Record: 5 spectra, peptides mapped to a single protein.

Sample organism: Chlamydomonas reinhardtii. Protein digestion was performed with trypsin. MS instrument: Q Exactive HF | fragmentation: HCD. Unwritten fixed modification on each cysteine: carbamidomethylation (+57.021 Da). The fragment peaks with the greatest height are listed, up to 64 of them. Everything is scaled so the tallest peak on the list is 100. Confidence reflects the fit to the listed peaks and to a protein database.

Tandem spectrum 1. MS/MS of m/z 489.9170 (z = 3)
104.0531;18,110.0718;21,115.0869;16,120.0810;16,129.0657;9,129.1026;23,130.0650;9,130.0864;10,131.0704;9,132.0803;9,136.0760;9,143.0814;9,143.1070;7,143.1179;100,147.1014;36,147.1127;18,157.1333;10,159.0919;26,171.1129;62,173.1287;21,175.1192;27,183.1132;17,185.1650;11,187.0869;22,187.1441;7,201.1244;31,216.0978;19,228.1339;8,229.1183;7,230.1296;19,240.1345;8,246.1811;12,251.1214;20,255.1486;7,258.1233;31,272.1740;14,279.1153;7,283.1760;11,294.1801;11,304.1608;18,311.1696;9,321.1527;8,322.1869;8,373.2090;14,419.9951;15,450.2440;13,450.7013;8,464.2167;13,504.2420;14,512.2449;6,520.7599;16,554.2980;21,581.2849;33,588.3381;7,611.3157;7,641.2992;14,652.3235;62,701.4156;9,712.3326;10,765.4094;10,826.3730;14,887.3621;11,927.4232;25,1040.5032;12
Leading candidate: AVAWLTNAHAEER
Confidence in the match: 0.99
Fragment assignments: 143.1179: a2, 171.1129: b2, 175.1192: y1, 159.0919: immonium W, 927.4232: y8, 110.0718: immonium H, 304.1608: y2, 520.7599: y9^2, 641.2992: y5, 826.3730: y7, 504.2420: y4, 464.2167: y8^2, 1040.5032: y9, 712.3326: y6, 321.1527: y5^2, 512.2449: y9-NH3^2

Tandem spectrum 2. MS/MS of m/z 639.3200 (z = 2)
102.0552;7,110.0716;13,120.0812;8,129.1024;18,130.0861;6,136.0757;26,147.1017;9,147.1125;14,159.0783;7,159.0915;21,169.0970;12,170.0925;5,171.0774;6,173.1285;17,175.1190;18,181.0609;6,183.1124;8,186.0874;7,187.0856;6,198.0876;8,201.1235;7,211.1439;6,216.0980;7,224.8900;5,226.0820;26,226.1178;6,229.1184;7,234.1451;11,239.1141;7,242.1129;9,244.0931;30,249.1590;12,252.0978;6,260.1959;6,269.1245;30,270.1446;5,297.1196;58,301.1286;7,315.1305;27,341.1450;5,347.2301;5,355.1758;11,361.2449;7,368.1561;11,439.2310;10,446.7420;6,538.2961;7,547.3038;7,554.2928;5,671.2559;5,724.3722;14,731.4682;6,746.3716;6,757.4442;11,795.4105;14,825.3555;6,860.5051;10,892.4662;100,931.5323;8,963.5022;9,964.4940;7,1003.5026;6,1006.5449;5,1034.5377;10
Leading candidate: ENAAPAWVTYR
Confidence in the match: 0.99
Fragment assignments: 892.4662: y7, 297.1196: b3-H2O, 244.0931: b2, 315.1305: b3, 136.0757: immonium Y, 226.0820: b2-H2O, 159.0915: immonium W, 175.1190: y1, 173.1285: internal VT-CO, 795.4105: y6, 724.3722: y5, 169.0970: internal AP, 355.1758: internal PAW, 368.1561: b4-H2O, 1034.5377: y9, 439.2310: y3, 963.5022: y8, 183.1124: internal VT-H2O, 102.0552: a1, 538.2961: y4, 186.0874: internal NA, 201.1235: internal VT, 216.0980: a2, 446.7420: y7^2

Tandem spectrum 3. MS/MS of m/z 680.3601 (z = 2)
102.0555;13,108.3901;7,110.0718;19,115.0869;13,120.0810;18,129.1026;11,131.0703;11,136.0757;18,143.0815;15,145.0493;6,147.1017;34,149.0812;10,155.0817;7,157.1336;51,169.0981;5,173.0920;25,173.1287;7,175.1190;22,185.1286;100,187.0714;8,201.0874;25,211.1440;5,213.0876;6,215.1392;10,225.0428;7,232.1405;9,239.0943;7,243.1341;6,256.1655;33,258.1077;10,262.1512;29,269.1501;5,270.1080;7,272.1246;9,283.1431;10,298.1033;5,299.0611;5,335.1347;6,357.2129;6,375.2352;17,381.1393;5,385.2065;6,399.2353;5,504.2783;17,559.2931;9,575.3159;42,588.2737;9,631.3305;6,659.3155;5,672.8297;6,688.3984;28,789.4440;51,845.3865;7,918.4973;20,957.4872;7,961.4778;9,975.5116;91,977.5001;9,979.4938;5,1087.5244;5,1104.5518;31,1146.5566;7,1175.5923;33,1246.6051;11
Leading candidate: LAAEGETLAEISR
Confidence in the match: 0.99
Fragment assignments: 185.1286: b2, 975.5116: y9, 789.4440: y7, 157.1336: a2, 575.3159: y5, 1175.5923: y11, 256.1655: b3, 1104.5518: y10, 262.1512: y2, 688.3984: y6, 173.0920: internal AE-CO, 201.0874: internal AE, 175.1190: y1, 918.4973: y8, 504.2783: y4, 375.2352: y3, 143.0815: internal AA, 115.0869: internal AA-CO, 102.0555: immonium E, 215.1392: internal TL, 258.1077: internal AEG, 272.1246: internal AAE, 187.0714: internal EG, 243.1341: internal EI, 357.2129: a4, 385.2065: b4, 1087.5244: y10-NH3

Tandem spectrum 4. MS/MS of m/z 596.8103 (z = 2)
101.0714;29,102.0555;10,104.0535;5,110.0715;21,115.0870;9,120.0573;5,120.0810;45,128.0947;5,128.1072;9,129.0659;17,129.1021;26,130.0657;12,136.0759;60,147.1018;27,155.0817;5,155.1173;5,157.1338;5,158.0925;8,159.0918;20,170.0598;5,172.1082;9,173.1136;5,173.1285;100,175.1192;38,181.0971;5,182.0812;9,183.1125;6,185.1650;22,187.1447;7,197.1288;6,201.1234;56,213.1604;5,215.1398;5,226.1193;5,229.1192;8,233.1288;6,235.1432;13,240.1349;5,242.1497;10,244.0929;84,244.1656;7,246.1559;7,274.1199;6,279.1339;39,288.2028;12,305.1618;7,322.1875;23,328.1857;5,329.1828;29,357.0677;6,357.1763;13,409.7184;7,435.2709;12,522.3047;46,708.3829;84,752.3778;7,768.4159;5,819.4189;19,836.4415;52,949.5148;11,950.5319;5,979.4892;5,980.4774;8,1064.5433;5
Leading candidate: AGDLQWSIFR
Confidence in the match: 0.99
Fragment assignments: 173.1285: internal SI-CO, 708.3829: y5, 244.0929: b3, 201.1234: internal SI, 836.4415: y6, 522.3047: y4, 120.0810: immonium F, 175.1192: y1, 101.0714: a2, 329.1828: a4, 322.1875: y2, 159.0918: immonium W, 819.4189: y6-NH3, 129.0659: b2, 357.1763: b4, 435.2709: y3, 242.1497: internal LQ, 229.1192: internal DL, 158.0925: y1-NH3, 409.7184: y6-H2O^2, 305.1618: y2-NH3, 274.1199: internal WS, 183.1125: internal SI-H2O, 1064.5433: y8

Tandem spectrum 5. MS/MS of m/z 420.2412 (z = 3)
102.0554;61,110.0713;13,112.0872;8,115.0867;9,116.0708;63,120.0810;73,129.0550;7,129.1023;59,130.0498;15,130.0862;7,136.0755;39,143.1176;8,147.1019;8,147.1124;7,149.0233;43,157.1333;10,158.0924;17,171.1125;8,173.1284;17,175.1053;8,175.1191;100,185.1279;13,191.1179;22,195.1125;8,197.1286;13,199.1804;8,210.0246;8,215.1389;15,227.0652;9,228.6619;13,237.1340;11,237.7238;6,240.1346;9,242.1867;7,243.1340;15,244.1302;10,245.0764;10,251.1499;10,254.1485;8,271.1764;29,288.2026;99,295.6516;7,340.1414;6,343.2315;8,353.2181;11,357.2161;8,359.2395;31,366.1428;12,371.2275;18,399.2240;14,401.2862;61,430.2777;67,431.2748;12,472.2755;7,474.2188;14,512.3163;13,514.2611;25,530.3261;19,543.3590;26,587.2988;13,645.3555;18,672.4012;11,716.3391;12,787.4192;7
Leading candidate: KDTELELAALR
Confidence in the match: 0.99
Fragment assignments: 175.1191: y1, 288.2026: y2, 430.2777: y4, 102.0554: immonium E, 359.2395: y3, 271.1764: y2-NH3, 543.3590: y5, 158.0924: y1-NH3, 474.2188: b4, 587.2988: b5, 716.3391: b6, 672.4012: y6, 244.1302: b2, 112.0872: immonium R-NH3

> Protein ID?
Flagellar associated protein (CHLRE_02g077600v5, A0A2K3E0D7).